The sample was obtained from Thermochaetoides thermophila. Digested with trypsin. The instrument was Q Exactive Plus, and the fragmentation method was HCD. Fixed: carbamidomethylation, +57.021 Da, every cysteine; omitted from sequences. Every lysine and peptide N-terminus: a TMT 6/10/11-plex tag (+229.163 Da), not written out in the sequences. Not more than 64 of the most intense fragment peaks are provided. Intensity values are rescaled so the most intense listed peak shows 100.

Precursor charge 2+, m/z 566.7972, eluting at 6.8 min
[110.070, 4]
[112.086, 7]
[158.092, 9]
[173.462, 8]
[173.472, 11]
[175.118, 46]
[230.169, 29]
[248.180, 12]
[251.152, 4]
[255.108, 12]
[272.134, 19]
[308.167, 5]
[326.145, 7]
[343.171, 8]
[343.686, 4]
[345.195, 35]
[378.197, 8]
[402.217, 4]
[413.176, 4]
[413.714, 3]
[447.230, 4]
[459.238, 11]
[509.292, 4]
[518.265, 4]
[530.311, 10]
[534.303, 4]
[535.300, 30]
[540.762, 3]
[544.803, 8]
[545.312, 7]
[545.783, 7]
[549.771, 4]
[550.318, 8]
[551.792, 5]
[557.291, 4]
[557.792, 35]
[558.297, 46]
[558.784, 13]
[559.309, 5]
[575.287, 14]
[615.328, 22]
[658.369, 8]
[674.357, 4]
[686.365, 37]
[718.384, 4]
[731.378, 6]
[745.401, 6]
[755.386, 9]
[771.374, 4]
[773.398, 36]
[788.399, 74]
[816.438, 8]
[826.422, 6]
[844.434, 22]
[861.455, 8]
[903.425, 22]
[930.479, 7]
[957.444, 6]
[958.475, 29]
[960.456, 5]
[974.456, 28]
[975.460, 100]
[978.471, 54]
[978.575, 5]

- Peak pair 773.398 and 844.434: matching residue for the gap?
  Measured gap 71.036 versus residue mass 71.037: a match to alanine (A).

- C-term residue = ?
  It is arginine (R).

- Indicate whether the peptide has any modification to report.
  None.

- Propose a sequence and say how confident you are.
  DGGVGASANR (confidence 99%)

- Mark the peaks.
  imm. R-NH3 (112.086) | y_1-NH3 (158.092) | y_1 (175.118) | cleaved tag (230.169) | y_2-NH3 (272.134) | y_3-NH3 (343.171) | b_1 (345.195) | b_2 (402.217) | y_4 (447.230) | b_3 (459.238) | y_5 (518.265) | parent-H2O++ (557.792) | parent-H2O++ isotope (558.297) | y_6 (575.287) | b_5 (615.328) | a_6 (658.369) | y_7 (674.357) | b_6 (686.365) | y_8 (731.378) | a_7 (745.401) | b_7-H2O (755.386) | y_9-NH3 (771.374) | b_7 (773.398) | y_9 (788.399) | a_8 (816.438) | b_8-H2O (826.422) | b_8 (844.434) | a_9 (930.479) | b_9 (958.475)